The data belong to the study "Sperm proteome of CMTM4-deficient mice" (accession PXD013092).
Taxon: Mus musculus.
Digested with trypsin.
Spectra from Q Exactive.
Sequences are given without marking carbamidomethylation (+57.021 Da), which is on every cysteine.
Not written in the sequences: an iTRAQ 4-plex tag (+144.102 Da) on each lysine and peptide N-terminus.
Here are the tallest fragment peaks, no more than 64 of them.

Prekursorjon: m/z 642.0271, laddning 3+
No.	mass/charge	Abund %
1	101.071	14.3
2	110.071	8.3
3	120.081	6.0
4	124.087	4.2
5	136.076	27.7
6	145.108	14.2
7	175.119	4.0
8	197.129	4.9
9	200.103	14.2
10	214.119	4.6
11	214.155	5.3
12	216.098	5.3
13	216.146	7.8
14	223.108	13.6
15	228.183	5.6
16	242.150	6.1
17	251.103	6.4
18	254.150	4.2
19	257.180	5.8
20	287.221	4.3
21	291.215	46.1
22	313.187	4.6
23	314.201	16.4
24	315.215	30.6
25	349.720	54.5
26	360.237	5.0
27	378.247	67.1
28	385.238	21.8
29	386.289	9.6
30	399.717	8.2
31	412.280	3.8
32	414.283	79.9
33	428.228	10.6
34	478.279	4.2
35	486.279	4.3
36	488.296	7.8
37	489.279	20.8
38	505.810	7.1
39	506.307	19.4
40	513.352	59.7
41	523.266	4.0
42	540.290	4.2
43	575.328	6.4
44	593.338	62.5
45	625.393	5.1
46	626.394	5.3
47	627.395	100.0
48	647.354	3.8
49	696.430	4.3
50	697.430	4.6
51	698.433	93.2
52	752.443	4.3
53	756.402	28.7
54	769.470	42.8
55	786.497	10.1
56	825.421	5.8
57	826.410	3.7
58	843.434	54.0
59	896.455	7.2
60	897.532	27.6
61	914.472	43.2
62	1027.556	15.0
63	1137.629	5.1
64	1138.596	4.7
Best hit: AVVVNAAQLASYSQSK
Probability: 99%
Modifications: only the fixed ones
Formula: C79[13C]6H142N22[15N]2O26
Theoretical neutral mass: 1923.0669 Da
Error: -3.9 ppm
Protein match: Mitochondrial 2-oxoglutarate/malate carrier protein (Slc25a11, Q9CR62)
Taxon: Mus musculus
Order not shown by the fragments: none
Peak annotations: 627.395 [b5], 698.433 [b6], 414.283 [b3], 378.247 [y2], 593.338 [y4], 513.352 [b4], 843.434 [y6], 291.215 [y1], 914.472 [y7], 769.470 [b7], 315.215 [b2], 756.402 [y5], 136.076 [imm Y], 897.532 [b8], 489.279 [y3-NH3], 506.307 [y3], 1027.556 [y8], 101.071 [imm Q], 200.103 [internal AQ], 145.108 [whole tag], 223.108 [internal SY-CO], 386.289 [a3], 216.146 [b1], 488.296 [y3-H2O], 896.455 [y7-H2O], 575.328 [y4-H2O], 251.103 [internal SY], 242.150 [internal QL], 825.421 [y6-H2O], 214.155 [internal QL-CO], 216.098 [internal SQ], 360.237 [y2-H2O], 1138.596 [y9-NH3], 313.187 [internal VVN], 214.119 [internal VN], 752.443 [b7-NH3], 287.221 [a2], 826.410 [y6-NH3]